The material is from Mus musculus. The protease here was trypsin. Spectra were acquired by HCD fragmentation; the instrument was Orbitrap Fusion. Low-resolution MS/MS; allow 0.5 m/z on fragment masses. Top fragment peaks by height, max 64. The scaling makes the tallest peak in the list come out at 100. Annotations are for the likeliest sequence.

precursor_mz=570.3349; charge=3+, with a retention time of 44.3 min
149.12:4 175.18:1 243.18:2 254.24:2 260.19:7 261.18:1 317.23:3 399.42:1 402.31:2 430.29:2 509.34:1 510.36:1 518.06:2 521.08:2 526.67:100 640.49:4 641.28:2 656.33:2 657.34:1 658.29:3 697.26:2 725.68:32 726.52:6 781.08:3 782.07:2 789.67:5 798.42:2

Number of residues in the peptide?
It has 15 residues.

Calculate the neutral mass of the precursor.
Result 1707.983 Da; calc: (m/z − 1.00728) × 3.

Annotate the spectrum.
y9++ at 526.67 | y13++ at 725.68 | b2 at 260.19 | y14++ at 789.67 | b3 at 317.23 | b6 at 658.29 | b2-NH3 at 243.18 | a4 at 402.31 | b4 at 430.29 | y1 at 175.18

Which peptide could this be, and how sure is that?
MQGILDPRPTIIKAR
Est. probability: 99%
Other candidates: -

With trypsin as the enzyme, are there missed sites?
1, after K13.

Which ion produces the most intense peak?
At m/z 526.67: y9++, corresponding to the last 9 residues (PRPTIIKAR), charge 2+.

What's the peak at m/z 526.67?
m/z 526.67: y9++, the last 9 residues (PRPTIIKAR), charge 2+.

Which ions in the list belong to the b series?
b2, b3, b4 and b6.